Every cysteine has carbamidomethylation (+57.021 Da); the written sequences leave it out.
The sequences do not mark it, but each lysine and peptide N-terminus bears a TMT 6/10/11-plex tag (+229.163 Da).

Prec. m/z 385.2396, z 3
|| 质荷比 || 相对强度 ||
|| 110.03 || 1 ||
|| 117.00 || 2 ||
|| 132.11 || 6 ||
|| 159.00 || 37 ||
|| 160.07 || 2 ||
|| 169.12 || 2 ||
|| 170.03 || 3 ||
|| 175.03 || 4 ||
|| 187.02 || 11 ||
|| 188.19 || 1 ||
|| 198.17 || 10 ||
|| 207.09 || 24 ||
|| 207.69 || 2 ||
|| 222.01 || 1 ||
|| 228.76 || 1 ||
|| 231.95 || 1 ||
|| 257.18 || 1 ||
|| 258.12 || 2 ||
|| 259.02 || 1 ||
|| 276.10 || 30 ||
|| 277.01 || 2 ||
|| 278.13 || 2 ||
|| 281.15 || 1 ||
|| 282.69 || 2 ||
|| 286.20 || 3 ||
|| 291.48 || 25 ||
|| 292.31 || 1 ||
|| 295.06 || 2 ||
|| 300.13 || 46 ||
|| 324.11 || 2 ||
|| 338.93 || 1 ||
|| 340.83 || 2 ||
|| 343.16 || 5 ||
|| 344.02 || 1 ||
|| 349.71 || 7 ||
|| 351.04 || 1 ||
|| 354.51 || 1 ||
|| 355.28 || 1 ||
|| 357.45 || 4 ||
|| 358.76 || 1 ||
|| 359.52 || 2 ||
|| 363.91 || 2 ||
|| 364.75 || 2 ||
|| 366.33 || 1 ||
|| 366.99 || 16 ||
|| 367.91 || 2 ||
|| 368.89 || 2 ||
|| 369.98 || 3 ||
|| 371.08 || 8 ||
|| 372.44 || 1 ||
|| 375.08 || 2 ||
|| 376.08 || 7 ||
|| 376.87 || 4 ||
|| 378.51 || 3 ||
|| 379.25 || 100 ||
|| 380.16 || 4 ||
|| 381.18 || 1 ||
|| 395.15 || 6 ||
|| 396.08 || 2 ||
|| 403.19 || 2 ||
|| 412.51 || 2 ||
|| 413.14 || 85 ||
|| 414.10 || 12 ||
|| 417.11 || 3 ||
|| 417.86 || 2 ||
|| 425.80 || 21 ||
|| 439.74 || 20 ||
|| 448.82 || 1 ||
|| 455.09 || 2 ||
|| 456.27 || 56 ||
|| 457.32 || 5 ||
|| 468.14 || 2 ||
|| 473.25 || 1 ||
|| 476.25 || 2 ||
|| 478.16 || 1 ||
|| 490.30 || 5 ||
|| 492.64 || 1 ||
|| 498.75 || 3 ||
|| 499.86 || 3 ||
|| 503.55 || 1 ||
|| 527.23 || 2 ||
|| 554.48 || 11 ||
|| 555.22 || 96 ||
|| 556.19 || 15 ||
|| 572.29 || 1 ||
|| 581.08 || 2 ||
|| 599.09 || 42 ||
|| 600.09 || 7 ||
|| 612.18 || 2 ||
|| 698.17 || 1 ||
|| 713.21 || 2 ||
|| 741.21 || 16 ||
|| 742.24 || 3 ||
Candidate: ILVWHTR
Match confidence: confident
Modifications: only the fixed ones; Formula: C52[13C]4H89N14[15N]O11; Calculated mass: 1152.6971 Da; Error: -0.1 ppm; Share of listed intensity explained: 76%; Cleavages seen: 6 of 6; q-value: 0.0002; Order not shown by the fragments: none
Fragment ions: 159.00: W immonium | 175.03: y1 | 207.09: y3 2+ | 276.10: y2 | 291.48: y4-NH3 2+ or y4-H2O 2+ | 300.13: y4 2+ | 343.16: b1 | 349.71: y5 2+ | 379.25: prec-H2O 3+ | 395.15: y3-H2O | 396.08: y3-H2O M+1 | 413.14: y3 | 414.10: y3 M+1 | 439.74: b5 2+ | 456.27: b2 | 457.32: b2 M+1 | 490.30: b6 2+ | 527.23: a3 | 555.22: b3 | 556.19: b3 M+1 | 599.09: y4 | 600.09: y4 M+1 | 741.21: b4 | 742.24: b4 M+1

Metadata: Sample: Mus musculus. For digestion, trypsin was used. Precursor fragmentation: CID. Fragments were measured at unit resolution, so match them within 0.5 m/z.